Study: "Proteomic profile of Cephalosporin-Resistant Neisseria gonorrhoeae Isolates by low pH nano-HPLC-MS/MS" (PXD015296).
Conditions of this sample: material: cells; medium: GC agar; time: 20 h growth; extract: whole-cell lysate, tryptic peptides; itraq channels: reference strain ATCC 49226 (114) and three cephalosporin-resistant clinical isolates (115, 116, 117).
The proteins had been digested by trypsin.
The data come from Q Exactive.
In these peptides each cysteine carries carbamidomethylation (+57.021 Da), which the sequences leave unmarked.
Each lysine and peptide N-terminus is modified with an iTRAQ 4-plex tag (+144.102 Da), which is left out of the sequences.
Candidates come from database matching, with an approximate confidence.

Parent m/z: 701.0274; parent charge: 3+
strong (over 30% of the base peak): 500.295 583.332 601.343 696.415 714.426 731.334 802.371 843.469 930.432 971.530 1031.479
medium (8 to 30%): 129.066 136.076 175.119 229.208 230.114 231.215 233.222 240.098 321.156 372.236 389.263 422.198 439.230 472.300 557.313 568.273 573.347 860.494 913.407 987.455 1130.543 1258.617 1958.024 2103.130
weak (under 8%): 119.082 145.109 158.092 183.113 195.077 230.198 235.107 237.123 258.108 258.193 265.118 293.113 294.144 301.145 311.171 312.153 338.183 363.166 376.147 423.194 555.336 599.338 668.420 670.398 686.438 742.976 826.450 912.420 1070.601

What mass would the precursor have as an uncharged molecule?
First m/z − 1.00728, then × 3: 2100.060 Da.

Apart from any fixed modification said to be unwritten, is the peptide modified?
Negative.

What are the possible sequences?
1. LNQTIEQVTQAYETYR (secure)

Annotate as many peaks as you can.
136.076 Y immonium; 145.109 intact tag; 158.092 y1-NH3; 175.119 y1; 230.114 int(QT); 230.198 a1; 235.107 int(AY); 237.123 int(TY-CO); 240.098 int(EQ-H2O); 258.108 int(EQ); 258.193 b1; 265.118 int(TY); 293.113 int(YE); 321.156 y2-NH3; 338.183 y2; 363.166 int(QAY); 372.236 b2; 439.230 y3; 472.300 a3; 500.295 b3; 568.273 y4; 573.347 a4; 583.332 b4-H2O; 601.343 b4; 696.415 b5-H2O; 714.426 b5; 731.334 y5; 802.371 y6; 826.450 b6-NH3; 843.469 b6; 912.420 y7-H2O; 913.407 y7-NH3; 930.432 y7; 971.530 b7; 1031.479 y8; 1070.601 b8; 1130.543 y9; 1258.617 y10

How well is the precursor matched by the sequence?
The m/z should be 701.0276 in theory, so the error is -0.3 ppm.